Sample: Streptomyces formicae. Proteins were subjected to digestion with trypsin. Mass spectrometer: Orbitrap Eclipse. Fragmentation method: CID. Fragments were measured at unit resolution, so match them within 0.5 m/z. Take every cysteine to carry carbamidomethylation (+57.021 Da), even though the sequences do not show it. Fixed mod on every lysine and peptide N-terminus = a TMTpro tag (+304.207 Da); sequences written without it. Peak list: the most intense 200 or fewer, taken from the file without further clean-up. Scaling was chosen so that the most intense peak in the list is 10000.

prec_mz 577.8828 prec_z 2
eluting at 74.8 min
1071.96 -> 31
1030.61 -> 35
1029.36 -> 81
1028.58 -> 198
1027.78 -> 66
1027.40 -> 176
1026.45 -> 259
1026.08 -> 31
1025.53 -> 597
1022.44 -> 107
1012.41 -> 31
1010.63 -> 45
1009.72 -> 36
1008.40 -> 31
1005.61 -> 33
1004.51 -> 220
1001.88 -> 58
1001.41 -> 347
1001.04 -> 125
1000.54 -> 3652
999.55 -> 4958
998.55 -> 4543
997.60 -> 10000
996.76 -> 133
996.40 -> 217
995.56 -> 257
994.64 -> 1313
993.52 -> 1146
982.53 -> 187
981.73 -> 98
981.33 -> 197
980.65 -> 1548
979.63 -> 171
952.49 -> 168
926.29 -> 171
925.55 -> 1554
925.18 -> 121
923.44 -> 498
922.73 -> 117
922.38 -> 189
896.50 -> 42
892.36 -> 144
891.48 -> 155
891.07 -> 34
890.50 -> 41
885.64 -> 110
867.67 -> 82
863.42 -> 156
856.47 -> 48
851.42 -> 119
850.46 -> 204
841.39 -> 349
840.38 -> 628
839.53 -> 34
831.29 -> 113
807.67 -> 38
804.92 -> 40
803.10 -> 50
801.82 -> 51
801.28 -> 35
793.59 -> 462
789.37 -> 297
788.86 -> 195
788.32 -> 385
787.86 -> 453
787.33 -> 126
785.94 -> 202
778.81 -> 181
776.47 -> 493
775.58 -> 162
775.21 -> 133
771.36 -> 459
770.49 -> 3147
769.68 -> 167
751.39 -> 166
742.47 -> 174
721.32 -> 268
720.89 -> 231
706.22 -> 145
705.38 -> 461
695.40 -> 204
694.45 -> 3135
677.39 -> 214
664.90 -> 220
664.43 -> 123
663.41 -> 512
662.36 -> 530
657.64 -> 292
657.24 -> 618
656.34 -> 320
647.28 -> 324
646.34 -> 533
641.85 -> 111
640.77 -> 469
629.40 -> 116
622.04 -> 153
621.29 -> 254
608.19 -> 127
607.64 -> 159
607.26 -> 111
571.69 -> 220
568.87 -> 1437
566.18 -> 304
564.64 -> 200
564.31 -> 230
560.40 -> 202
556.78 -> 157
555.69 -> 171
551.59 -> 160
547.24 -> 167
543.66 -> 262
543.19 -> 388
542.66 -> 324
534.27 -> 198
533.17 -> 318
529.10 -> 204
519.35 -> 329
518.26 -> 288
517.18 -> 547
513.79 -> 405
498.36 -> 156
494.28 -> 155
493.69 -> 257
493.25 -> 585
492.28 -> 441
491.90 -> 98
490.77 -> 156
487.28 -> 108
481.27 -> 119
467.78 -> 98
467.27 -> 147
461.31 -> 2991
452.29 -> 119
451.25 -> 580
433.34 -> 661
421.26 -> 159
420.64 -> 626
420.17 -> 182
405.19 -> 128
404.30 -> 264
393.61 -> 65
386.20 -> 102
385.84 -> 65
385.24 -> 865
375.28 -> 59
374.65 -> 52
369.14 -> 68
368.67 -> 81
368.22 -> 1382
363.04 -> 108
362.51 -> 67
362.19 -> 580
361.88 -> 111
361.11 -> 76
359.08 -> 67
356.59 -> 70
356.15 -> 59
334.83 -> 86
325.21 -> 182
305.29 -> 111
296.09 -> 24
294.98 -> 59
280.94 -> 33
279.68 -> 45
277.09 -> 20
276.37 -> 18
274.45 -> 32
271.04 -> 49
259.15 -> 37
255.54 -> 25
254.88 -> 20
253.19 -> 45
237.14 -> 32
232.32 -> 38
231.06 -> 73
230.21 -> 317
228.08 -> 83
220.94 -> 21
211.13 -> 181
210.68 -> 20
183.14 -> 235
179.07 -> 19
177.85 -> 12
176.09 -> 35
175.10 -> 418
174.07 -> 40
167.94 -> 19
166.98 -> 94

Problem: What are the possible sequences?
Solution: GVPVLPLR
Probability correct: 0.99

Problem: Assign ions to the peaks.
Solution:
* 175.10 = y1
* 362.19 = b1
* 368.22 = y3-NH3
* 385.24 = y3
* 433.34 = a2
* 461.31 = b2
* 568.87 = parent-H2O++
* 677.39 = y6-NH3
* 694.45 = y6
* 695.40 = y6 isotope
* 770.49 = b5
* 771.36 = b5 isotope
* 776.47 = y7-NH3
* 793.59 = y7
* 980.65 = b7

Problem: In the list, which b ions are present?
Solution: b1, b2, b5 and b7.

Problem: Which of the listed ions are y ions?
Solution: y1, y3, y6 and y7.